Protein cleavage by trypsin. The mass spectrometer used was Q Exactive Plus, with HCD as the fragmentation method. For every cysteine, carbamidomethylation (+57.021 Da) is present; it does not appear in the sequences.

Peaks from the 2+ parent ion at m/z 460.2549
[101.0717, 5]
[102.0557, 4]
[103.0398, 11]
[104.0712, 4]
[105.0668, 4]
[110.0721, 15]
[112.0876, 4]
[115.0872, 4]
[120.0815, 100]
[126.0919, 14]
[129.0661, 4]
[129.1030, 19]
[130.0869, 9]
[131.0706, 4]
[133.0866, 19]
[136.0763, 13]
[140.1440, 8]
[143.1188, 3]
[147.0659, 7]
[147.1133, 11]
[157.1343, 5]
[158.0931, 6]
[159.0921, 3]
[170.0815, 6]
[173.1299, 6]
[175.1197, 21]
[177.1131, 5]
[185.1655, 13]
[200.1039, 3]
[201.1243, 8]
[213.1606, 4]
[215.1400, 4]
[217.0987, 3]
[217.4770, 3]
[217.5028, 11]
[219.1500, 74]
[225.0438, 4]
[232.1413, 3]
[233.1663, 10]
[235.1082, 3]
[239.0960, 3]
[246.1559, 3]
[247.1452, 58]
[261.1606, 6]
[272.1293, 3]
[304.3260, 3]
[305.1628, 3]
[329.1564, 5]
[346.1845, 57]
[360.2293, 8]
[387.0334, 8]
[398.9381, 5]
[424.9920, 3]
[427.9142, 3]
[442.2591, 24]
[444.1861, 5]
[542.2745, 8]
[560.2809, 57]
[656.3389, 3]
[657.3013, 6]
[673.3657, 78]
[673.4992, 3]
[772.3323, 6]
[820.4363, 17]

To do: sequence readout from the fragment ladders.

The precursor ion (m/z 460.2549, charge 2+) has a neutral mass of 918.495 Da.

The y series is read from the C-terminus and starts from water plus a proton (19.018):
y1 175.1197: +156.1019 = R
y2 232.1413: +57.0216 = G
y ion 346.1845: +114.0432 = a gap consistent with N, or G + G
y ion 560.2809: +214.0964 = a gap that may be D + V (this step gives no order)
y ion 673.3657: +113.0848 = L/I
y ion 820.4363: +147.0706 = F
From the final y ion to the whole peptide (MH+): 99.07 = V

b ladder from the N-terminus, baseline proton = 1.007:
b2 247.1452: +246.1379 = a gap that may be F + V (this step gives no order)
b3 360.2293: +113.0841 = L/I

Combined: VFL[214.0964 Da][114.0432 Da]GR. These steps give only the mass of each gap. Leu and Ile weigh the same, so both are written L.

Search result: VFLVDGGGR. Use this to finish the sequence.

214.0964: VD, 214.095 by calculation
114.0432: GG, 114.043 by calculation
The whole peptide comes to 918.492 Da, against 918.495 measured.

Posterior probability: 99%
Peak annotations:
112.0876: imm. R-NH3
120.0815: imm. F
158.0931: y1-NH3
175.1197: y1
185.1655: internal LV-CO
213.1606: internal LV
219.1500: a2
232.1413: y2
233.1663: internal FL-CO
247.1452: b2
261.1606: internal FL
272.1293: internal VDG
329.1564: y4-NH3
346.1845: y4
360.2293: b3
444.1861: y5-NH3
542.2745: y6-H2O
560.2809: y6
656.3389: y7-NH3
673.3657: y7
820.4363: y8